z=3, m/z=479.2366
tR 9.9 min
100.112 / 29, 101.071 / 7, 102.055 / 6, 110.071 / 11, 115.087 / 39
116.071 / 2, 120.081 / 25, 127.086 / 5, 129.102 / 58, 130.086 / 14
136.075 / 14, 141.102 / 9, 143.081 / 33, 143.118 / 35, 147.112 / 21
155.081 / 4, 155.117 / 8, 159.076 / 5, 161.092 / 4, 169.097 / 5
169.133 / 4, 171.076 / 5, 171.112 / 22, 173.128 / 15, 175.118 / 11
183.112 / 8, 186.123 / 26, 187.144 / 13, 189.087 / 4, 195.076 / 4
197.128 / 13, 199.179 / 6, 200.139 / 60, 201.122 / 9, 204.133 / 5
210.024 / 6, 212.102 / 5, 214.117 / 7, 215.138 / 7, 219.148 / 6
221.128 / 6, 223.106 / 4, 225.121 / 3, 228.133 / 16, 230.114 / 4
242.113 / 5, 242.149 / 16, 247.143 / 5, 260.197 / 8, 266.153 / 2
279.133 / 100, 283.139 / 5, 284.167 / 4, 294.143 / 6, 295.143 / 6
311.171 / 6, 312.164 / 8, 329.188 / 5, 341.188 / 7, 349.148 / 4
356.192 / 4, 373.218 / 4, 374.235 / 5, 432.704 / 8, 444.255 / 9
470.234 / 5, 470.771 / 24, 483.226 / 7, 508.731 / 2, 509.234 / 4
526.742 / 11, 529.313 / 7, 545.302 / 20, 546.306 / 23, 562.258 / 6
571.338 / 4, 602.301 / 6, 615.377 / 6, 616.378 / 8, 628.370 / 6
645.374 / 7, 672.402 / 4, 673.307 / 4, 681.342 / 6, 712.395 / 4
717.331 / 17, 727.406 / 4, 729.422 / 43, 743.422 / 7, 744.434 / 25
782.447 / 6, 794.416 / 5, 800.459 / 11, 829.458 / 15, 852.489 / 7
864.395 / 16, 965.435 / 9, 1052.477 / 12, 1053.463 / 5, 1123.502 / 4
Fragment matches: 129.102 is y1-H2O | 115.087 is a2 | 143.081 is b2 | 120.081 is immonium F | 147.112 is y1 | 717.331 is y5 | 864.395 is y6 | 242.149 is b3 | 130.086 is y1-NH3 | 1052.477 is y8 | 526.742 is y8(2+) | 110.071 is immonium H | 965.435 is y7 | 432.704 is y6(2+) | 483.226 is y7(2+) | 341.188 is y2 | 602.301 is y4 | 562.258 is y9(2+) | 212.102 is int AAS-H2O | 230.114 is int AAS | 1123.502 is y9
Putative peptide: AAVAASTFDNFH[+57.0215]K (favoured, 70%)
Measured neutral mass: 1434.688 Da

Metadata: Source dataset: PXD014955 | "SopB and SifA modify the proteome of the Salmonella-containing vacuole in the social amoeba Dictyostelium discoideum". The study's record names Dictyostelium discoideum and Salmonella enterica subsp. enterica serovar Typhimurium str. 14028S. The sample: fraction: gel slice 5. Protein digestion was performed with trypsin. Instrument used: Q Exactive. Fragmentation used: HCD.